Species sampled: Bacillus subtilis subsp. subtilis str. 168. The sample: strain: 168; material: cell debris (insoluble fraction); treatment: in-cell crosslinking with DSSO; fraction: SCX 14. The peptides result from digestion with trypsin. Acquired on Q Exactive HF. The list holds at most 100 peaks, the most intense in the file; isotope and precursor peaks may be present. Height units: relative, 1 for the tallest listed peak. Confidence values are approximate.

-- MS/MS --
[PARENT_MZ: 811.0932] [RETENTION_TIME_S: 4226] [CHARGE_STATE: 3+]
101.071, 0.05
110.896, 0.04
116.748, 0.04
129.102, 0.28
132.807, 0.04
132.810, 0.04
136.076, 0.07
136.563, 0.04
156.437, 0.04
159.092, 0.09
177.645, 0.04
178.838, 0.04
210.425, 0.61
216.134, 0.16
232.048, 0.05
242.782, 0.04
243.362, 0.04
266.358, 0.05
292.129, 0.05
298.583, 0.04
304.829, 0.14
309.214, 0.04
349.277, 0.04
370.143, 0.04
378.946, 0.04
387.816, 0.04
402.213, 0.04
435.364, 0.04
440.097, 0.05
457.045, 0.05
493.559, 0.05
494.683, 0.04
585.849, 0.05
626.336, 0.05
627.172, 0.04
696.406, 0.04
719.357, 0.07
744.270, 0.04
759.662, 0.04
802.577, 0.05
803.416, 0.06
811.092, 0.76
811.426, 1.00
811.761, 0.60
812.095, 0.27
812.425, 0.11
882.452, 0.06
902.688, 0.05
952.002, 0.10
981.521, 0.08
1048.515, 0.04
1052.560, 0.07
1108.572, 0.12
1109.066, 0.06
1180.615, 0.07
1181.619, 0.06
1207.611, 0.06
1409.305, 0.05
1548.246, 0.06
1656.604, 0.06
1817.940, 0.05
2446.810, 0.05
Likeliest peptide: SKWQFAYQLVQAVQQHNLSR (good)
Mods: none
Mass error: +0.9 ppm
Backbone bonds with an ion: 7 of 19
Taxon: Bacillus subtilis
Precursor neutral mass: 2430.258 Da
Peak identities:
imm. Q: 101.071
imm. Y: 136.076
imm. W: 159.092
b2: 216.134
b3: 402.213
y5: 626.336
precursor^3: 811.092
precursor^3 iso1: 811.426
precursor^3 iso2: 811.761
precursor^3 iso3: 812.095
y7: 882.452
y8: 981.521
y9: 1052.560
y18^2: 1108.572
y18^2 iso1: 1109.066
y10: 1180.615
y10 iso1: 1181.619